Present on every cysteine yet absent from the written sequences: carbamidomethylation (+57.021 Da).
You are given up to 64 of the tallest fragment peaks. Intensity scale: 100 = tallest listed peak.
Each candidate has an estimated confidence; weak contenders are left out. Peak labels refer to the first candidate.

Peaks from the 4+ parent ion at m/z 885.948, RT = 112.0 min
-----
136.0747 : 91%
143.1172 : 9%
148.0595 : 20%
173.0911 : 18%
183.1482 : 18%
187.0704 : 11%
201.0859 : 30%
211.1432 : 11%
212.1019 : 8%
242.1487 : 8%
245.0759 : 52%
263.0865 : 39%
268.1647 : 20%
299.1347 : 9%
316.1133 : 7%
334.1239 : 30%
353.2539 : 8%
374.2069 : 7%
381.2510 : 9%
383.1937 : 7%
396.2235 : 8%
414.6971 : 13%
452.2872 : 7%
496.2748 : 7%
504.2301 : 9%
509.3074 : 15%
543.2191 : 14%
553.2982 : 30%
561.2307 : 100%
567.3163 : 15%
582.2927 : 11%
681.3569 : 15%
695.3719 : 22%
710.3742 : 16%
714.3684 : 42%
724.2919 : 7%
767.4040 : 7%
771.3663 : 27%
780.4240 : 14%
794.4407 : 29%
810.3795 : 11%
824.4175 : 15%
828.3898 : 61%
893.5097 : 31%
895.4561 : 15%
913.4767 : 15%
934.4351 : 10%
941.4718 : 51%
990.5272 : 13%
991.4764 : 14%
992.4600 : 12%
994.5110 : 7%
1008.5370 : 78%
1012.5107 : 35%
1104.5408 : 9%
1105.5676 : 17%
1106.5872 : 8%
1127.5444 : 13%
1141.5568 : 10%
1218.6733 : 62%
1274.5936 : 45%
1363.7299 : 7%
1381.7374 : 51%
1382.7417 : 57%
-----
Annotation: 561.2307 -> int PGGSFD; 136.0747 -> immonium Y; 1008.5370 -> b11; 1218.6733 -> b13; 1382.7417 -> b14 isotope; 1381.7374 -> b14; 893.5097 -> b10; 794.4407 -> b9; 695.3719 -> b8; 268.1647 -> int GPL; 509.3074 -> b6; 990.5272 -> b11-H2O; 299.1347 -> int PGGS; 381.2510 -> int PLGL; 212.1019 -> int GGP; 242.1487 -> b3; 396.2235 -> b5; 452.2872 -> int PLGLA; 1363.7299 -> b14-H2O; 496.2748 -> int PLGEV; 374.2069 -> int PLY; 316.1133 -> int AED; 383.1937 -> int DPLG
Candidate sequences: {"IAGGPLGEVVDPLYPGGSFDPLGLAEDPEAFAELK": "fairly high"}
Modifications: none; Molecular formula: C163H246N36O52; Monoisotopic mass: 3539.7712 Da; Explained intensity: 45%; Residues whose order the peaks leave open: I1-G3, G4-P5, G7-E8, P12-L13, P15-K35

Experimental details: The sample was sourced from Lathyrus oleraceus. Conditions of this sample: material: chloroplast membrane fraction; extract: sucrose gradient membrane fraction, in-gel tryptic digest. Protease used: trypsin. Measurements were performed with Orbitrap Eclipse as the instrument.